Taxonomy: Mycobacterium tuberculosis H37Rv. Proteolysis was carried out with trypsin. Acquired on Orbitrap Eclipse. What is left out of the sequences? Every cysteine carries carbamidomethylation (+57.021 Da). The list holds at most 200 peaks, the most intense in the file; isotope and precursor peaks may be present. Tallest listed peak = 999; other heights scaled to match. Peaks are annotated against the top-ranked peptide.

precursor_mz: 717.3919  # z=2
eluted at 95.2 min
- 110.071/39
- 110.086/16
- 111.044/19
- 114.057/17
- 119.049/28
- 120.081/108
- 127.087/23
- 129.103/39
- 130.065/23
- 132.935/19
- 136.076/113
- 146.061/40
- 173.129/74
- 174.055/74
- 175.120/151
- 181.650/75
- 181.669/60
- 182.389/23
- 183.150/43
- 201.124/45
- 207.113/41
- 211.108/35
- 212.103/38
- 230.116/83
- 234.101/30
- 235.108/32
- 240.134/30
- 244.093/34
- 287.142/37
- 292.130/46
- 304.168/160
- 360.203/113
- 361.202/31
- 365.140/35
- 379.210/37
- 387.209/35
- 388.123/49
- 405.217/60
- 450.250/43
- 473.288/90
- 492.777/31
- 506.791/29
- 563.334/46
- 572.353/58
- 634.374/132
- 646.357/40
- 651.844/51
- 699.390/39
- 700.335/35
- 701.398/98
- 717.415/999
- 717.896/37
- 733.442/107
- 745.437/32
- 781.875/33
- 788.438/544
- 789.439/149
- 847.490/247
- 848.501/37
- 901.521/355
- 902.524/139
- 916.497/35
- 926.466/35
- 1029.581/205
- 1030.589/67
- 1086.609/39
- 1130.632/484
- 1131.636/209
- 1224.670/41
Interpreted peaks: 175.120 y1 +R | 360.203 y3 +GQ | 473.288 y4 +L | 572.353 y5 +V | 701.398 y6 +E | 788.438 y7 +S | 901.521 y8 +I | 1029.581 y9 +Q | 1130.632 y10 +T | 304.168 b2 +IW(kyn) | 405.217 b3 +T | 646.357 b5 +QI | 651.844 y11-H2O^2 | 387.209 b3-H2O | 173.129 IS-CO internal | 201.124 IS internal | 212.103 TQ-H2O internal | 230.116 TQ internal | 292.130 W(kyn)T internal | 789.439 y7+i | 902.524 y8+i | 1030.589 y9+i | 1131.636 y10+i
Ranking:
1. IW(kyn)TQISEVLGQR [90%]
Error: +1.3 ppm
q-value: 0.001
From protein: Probable iron-sulfur-binding reductase (Rv0338c, O33268)
Location: 51-62
Taxon: Mycobacterium tuberculosis
Neutral mass: 1432.769 Da
Order not fixed by the main ion series: I1-W2, G10-Q11